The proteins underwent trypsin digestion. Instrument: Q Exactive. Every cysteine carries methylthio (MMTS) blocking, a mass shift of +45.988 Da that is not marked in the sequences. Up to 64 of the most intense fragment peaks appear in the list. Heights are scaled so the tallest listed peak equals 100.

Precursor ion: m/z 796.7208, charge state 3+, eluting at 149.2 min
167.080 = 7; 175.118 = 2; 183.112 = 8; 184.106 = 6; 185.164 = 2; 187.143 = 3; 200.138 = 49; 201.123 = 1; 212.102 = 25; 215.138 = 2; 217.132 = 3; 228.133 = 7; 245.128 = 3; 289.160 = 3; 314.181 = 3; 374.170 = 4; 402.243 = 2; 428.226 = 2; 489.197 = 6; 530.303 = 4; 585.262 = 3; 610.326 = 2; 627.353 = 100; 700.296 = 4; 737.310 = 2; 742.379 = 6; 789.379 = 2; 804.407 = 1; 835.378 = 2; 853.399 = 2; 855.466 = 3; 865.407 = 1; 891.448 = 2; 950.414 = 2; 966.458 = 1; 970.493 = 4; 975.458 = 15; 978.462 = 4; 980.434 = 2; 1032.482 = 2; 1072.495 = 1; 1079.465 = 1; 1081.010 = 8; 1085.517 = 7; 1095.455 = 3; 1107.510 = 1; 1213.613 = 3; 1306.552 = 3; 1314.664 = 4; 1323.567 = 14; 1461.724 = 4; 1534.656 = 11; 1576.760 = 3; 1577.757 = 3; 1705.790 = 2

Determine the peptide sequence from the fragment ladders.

The precursor at m/z 796.7208, charge 3+, has a neutral mass of 2387.141 Da.

y ions in order from the C-terminus, measured from water plus a proton (19.018):
y1 175.118: +156.100 = R
y2 289.160: +114.042 = N
y3 402.243: +113.083 = L/I
y 530.303: +128.060 = a gap that may be Q, or A + G (this step gives no order)
y 627.353: +97.050 = P
y 742.379: +115.026 = D
y 855.466: +113.087 = L/I
y 970.493: +115.027 = D
y 1085.517: +115.024 = D
y 1213.613: +128.096 = K
y 1314.664: +101.051 = T
y 1461.724: +147.060 = F
y 1576.760: +115.036 = D
y 1705.790: +129.030 = E
Last y -> MH+ (whole peptide): 682.36 = a gap (residues unknown)

These singly charged ions give only part of the sequence: {682.36}EDFTKDDLDP{128.060}LNR. Each L may be isoleucine.

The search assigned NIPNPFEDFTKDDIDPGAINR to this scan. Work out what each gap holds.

- NIPNPF: calculated 682.344, observed 682.36
- GA: calculated 128.059, observed 128.060
The peptide's calculated mass is 2387.139 Da.

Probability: 99%
Peak assignments: 175.12 [y1] | 184.11 [internal PN-28] | 200.14 [a2] | 212.10 [internal PN] | 217.13 [internal PF-28] | 228.13 [b2] | 245.13 [internal PF] | 289.16 [y2] | 314.18 [y6^2] | 374.17 [internal PFE] | 402.24 [y3] | 489.20 [internal PFED] | 530.30 [y5] | 585.26 [internal PNPFE] | 610.33 [y6-17] | 627.35 [y6] | 737.31 [internal PFEDFT] | 742.38 [y7] | 853.40 [y15^2] | 855.47 [y8] | 966.46 [y17-18^2] | 970.49 [y9] | 975.46 [y17^2] | 1032.48 [y18^2] | 1072.50 [y19-17^2] | 1081.01 [y19^2] | 1085.52 [y10] | 1107.51 [b20^2] | 1213.61 [y11] | 1314.66 [y12] | 1461.72 [y13] | 1576.76 [y14] | 1577.76 [y14 M+1] | 1705.79 [y15]